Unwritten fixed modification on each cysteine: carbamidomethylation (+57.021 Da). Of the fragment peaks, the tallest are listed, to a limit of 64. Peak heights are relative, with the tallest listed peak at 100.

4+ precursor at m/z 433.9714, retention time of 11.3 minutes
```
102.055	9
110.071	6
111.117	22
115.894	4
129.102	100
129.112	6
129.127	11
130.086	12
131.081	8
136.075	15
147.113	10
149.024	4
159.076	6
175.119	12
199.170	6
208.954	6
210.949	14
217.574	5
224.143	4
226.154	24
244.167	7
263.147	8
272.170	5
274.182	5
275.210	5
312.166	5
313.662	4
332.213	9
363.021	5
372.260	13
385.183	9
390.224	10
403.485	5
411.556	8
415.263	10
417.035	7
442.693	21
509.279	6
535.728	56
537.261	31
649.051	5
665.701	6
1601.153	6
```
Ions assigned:
ion	m/z
immonium E	102.055
y1-18	129.102
a1	129.112
y1-17	130.086
immonium Y	136.075
y1	147.113
b4^2+	263.147
y2	275.210
y5^2+	332.213
y3	372.260
b6^2+	385.183
b7^2+	442.693
b9^2+	535.728
Top candidate: RPRDEDDADYKPKK
Posterior probability: 0.99
Also possible: -
Calculated mass: 1731.8540 Da
Backbone bonds with an ion: 7 of 13
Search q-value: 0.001
Protein match: DNA topoisomerase 1 (TOP1, P11387)
Protein positions: 138-151
Organism: Homo sapiens

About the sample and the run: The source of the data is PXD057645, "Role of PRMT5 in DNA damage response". Source organism: Homo sapiens. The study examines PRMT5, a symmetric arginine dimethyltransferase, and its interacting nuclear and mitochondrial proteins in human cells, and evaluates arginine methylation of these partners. Experimental condition: treatment: untreated. The sample was digested using trypsin. Run on Orbitrap Exploris 240, fragmented with HCD.